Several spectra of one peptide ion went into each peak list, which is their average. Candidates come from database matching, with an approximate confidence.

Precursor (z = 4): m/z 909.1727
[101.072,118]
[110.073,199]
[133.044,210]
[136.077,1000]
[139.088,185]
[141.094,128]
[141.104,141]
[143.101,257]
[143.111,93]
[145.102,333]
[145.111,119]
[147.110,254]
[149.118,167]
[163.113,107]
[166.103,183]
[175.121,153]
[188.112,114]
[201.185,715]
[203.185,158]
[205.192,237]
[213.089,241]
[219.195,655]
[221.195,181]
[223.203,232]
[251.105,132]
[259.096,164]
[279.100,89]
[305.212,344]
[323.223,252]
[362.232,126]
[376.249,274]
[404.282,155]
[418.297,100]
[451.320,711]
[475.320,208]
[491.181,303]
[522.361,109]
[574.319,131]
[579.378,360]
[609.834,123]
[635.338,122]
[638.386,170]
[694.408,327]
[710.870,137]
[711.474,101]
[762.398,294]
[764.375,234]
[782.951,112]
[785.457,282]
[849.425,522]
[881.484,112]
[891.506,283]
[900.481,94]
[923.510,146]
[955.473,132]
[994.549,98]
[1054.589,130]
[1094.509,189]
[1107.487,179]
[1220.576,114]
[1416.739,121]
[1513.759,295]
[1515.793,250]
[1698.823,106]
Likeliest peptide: [iTRAQ8plex]-AVYFPHQASNYDPDYDYEC[Carbamidomethyl]ATQDGAK[iTRAQ8plex] (prob. 99%)
Modified residues: an iTRAQ 8-plex tag on the N-terminus, carbamidomethylation on C19 and an iTRAQ 8-plex tag on K26; Calculated monoisotopic mass: 3632.6616 Da; Matched intensity: 42%; Species: Escherichia coli
Fragment matches: y1 = 451.320; y2 = 522.361; y3 = 579.378; y4 = 694.408; y6 = 923.510; y7 = 994.549; b1 = 376.249; b2 = 475.320; b3 = 638.386; b4 = 785.457; b7++ = 574.319; b8++ = 609.834; b12++ = 849.425; b14++ = 955.473; b16++ = 1094.509; internal YDPD = 491.181; Imm-Q = 101.072; Imm-H = 110.073; Imm-C(cam) = 133.044; Imm-Y = 136.077; whole tag = 305.212

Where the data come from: Taxon: Escherichia coli. Dissociation method: HCD.